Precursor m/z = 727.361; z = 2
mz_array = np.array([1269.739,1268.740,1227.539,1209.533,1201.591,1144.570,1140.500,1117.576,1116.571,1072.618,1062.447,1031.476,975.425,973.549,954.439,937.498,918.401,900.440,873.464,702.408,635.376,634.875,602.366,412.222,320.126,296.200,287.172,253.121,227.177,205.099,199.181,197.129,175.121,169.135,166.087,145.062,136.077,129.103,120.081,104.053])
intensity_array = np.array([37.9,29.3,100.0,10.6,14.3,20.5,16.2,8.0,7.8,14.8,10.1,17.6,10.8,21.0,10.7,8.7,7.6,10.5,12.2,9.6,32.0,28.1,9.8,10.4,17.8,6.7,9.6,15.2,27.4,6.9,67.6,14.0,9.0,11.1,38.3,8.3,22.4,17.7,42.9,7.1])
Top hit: LLSGEERDMLGSF 0.99
Molecular formula: C62H100N16O22S | Calculated mass: 1452.6919 Da | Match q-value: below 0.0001 | Protein match: Chemotaxis protein CheW (C3Y92_09935, A0A4P6HLF8) | Neutral mass: 1452.707 Da
Assigned peaks: 104.05 (imm(M)); 120.08 (imm(F)); 145.06 (int. SG); 166.09 (y1); 199.18 (a2); 227.18 (b2); 253.12 (y2); 296.20 (b3-18); 900.44 (b8); 954.44 (y8); 1031.48 (b9); 1116.57 (a10); 1117.58 (a10 M+1); 1140.50 (y10); 1144.57 (b10); 1201.59 (b11); 1209.53 (y11-18); 1227.54 (y11)
Another precursor seems to contribute: FGDYLASGVPVVSNAVGEIKR (3+), giving 175.12 (y1); 205.10 (b2); 320.13 (b3); 602.37 (y5); 973.55 (y9); 1072.62 (y10); 1268.74 (y12)

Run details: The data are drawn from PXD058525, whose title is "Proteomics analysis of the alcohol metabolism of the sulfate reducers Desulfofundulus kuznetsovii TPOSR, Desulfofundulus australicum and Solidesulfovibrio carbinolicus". Experimental condition: material: cells; genotype: wild type; treatment: electron donor: methanol; dose: 20 mM; medium: sulfate basal medium with cobalt and vitamin B12; time: mid-exponential phase. The proteins were cleaved with trypsin. Data were collected with HCD fragmentation on Orbitrap Exploris 480.